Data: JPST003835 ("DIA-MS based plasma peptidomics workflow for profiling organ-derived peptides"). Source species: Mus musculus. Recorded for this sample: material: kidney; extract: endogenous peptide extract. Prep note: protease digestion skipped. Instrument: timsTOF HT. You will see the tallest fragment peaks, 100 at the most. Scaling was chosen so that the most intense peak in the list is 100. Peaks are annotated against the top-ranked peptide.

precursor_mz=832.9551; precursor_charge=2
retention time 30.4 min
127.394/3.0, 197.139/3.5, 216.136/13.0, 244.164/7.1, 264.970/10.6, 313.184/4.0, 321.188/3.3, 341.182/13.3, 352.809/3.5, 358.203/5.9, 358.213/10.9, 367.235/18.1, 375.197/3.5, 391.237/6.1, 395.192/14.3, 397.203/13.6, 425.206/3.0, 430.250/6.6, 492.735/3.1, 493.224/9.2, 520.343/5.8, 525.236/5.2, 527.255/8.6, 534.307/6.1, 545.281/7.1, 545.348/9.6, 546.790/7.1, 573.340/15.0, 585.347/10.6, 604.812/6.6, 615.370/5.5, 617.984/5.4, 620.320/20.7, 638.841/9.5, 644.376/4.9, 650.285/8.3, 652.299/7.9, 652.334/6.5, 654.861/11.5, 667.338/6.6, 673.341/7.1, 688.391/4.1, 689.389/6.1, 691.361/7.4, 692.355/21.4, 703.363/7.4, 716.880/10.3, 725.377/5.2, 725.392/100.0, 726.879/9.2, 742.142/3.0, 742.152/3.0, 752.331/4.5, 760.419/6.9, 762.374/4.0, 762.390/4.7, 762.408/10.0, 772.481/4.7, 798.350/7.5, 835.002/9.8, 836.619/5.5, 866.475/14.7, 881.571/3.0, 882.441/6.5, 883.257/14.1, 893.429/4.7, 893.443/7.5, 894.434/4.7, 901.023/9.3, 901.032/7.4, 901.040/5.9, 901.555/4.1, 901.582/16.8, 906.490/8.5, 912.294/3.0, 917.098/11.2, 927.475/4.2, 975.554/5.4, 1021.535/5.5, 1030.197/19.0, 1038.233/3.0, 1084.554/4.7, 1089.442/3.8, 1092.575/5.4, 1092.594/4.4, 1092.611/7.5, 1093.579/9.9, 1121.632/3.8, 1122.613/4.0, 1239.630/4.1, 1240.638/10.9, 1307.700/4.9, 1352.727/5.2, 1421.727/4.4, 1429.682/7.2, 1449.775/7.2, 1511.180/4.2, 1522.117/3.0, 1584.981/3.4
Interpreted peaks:
244.164  y2+ +PK
358.213  y3+ +N
691.361  y5+ +FW
762.390  y6+ +A
893.429  y7+ +M
1021.535  y8+ +K
1092.575  y9+ +A
546.790  y9++
1239.630  y10+ +F
620.320  y10++
1352.727  y11+ +I
1449.775  y12+ +P
725.392  y12++
216.136  b2+ +SK
313.184  b3+ +P
573.340  b5+ +IF
644.376  b6+ +A
772.481  b7+ +K
1121.632  b10+ +MAF
1307.700  b11+ +W
1421.727  b12+ +N
341.182  y3-NH3+
527.255  y4-NH3+
716.880  y12-NH3++
545.348  a5+
688.391  internal PIFAKM
894.434  y7+ 13C
Proposed peptide: SKPIFAKMAFWNPK
ID confidence: 0.99
Modifications: none
Molecular formula: C81H121N19O17S
Calculated monoisotopic mass: 1663.8909 Da
Mass error: +2.9 ppm
Intensity explained: 36%
Backbone bonds with an ion: 11 of 13
Source protein: Glutathione S-transferase Mu 2 (Gstm2, P15626)
Location: 205-218
Protein's organism: Mus musculus
Neutral mass: 1663.896 Da